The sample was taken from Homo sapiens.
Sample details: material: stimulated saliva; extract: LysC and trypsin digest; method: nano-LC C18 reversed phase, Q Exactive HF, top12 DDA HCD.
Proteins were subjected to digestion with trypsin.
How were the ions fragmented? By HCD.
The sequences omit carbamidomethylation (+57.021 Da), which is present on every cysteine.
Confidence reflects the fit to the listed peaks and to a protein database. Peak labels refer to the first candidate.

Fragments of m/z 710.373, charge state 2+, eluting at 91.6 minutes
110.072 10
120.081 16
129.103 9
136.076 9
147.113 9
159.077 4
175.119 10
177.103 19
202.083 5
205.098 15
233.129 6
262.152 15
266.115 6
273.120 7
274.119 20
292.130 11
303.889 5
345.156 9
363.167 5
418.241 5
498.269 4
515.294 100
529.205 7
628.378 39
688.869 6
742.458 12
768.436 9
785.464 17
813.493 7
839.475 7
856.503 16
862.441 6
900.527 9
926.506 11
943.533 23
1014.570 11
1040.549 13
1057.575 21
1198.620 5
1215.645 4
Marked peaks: 175.119 y1 +R; 262.152 y2 +S; 418.241 y4 +GV; 515.294 y5 +P; 628.378 y6 +L; 785.464 y7 +R[+0.9840]; 856.503 y8 +A; 943.533 y9 +S; 1057.575 y10 +N; 1215.645 y12 +SA; 205.098 b2 +GF; 292.130 b3 +S; 363.167 b4 +A; 498.269 y5-NH3; 768.436 y7-NH3; 839.475 y8-NH3; 926.506 y9-NH3; 1040.549 y10-NH3; 1198.620 y12-NH3; 274.119 b3-H2O; 345.156 b4-H2O; 177.103 a2; 159.077 internal-SA; 202.083 internal-NS; 273.120 internal-SAN; 120.081 Imm-F
Proposed peptide: GFSANSAR[+0.9840]LPGVSR
Chance of being right: 0.99
Molecular formula: C60H98N20O20 | Theoretical neutral mass: 1418.7266 Da | Explained intensity: 79% | Bonds covered: 11 of 13 | Measured neutral mass: 1418.731 Da | Stretches of unproven order: G1-F2, G11-V12